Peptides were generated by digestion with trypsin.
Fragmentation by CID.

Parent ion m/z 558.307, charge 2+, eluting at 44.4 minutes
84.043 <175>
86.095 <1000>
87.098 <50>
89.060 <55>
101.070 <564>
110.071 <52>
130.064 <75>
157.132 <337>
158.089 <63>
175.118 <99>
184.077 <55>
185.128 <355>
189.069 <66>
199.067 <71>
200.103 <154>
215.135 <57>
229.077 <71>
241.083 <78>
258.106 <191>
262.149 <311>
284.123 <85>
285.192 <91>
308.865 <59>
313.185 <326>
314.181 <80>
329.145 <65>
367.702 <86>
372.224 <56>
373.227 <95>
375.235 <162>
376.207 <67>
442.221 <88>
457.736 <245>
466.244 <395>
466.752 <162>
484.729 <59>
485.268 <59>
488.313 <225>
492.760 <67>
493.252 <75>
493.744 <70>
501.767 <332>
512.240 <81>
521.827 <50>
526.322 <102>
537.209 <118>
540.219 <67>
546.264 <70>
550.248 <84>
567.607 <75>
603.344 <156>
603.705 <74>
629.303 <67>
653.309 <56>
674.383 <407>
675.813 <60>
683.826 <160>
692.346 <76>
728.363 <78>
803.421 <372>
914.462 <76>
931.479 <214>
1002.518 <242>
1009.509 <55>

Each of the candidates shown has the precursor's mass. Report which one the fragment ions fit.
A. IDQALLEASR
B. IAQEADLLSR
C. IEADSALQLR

The answer is B, IAQEADLLSR. Matched ions (b and y): 4 for A, 14 for B and 3 for C.

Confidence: 99%
Fragment annotation: 84.04 is Imm-E-H2O, 86.10 is Imm-L/I, 87.10 is Imm-L/I isotope, 101.07 is Imm-Q, 157.13 is a2, 175.12 is y1, 185.13 is b2, 200.10 is int AQ, 258.11 is int QE, 262.15 is y2, 285.19 is a3, 313.19 is b3, 329.15 is int AQE, 375.24 is y3, 442.22 is b4, 457.74 is y8-NH3(2+), 466.24 is y8(2+), 488.31 is y4, 492.76 is y9-H2O(2+), 493.25 is y9-NH3(2+), 501.77 is y9(2+), 603.34 is y5, 674.38 is y6, 803.42 is y7, 914.46 is y8-NH3, 931.48 is y8, 1002.52 is y9